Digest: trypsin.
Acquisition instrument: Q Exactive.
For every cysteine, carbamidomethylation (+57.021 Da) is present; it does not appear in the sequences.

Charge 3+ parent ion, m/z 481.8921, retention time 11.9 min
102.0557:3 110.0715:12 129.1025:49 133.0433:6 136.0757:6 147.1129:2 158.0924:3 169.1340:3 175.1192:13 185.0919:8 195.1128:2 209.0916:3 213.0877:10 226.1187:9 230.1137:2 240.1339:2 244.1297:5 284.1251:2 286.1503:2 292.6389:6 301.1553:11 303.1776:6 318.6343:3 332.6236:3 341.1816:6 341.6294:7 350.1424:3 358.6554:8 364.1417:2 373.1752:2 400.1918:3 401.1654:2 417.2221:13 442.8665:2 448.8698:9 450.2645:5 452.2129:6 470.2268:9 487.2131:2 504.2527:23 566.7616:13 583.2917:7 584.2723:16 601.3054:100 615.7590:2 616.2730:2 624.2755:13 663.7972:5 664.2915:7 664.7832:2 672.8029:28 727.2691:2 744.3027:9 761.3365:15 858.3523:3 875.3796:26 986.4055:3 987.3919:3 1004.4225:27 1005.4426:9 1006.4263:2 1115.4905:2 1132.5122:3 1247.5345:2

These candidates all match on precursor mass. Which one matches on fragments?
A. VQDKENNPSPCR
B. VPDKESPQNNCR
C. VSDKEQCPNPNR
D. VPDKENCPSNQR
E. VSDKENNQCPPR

Candidate D. A count of matched b and y ions gives 3 for A, 8 for B, 2 for C, 14 for D and 2 for E.

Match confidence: very high, 99%
Fragment annotation:
* 601.3054 = y5
* 672.8029 = y11^2
* 1004.4225 = y8
* 875.3796 = y7
* 504.2527 = y4
* 761.3365 = y6
* 175.1192 = y1
* 417.2221 = y3
* 566.7616 = y9^2
* 624.2755 = y10^2
* 301.1553 = y5^2
* 213.0877 = int PD
* 470.2268 = int PDKE
* 744.3027 = y6-NH3
* 448.8698 = y11^3
* 185.0919 = int PS
* 664.2915 = y11-NH3^2
* 583.2917 = y5-H2O
* 133.0433 = imm C(cam)
* 341.1816 = int PDK
* 303.1776 = y2
* 244.1297 = int DK
* 663.7972 = y11-H2O^2
* 158.0924 = y1-NH3
* 1132.5122 = y9
* 400.1918 = y3-NH3
* 169.1340 = a2
* 986.4055 = y8-H2O
* 987.3919 = y8-NH3
* 102.0557 = imm E
* 858.3523 = y7-NH3
* 1115.4905 = y9-NH3
* 1247.5345 = y10
* 615.7590 = y10-NH3^2
* 286.1503 = y2-NH3
* 487.2131 = int DKEN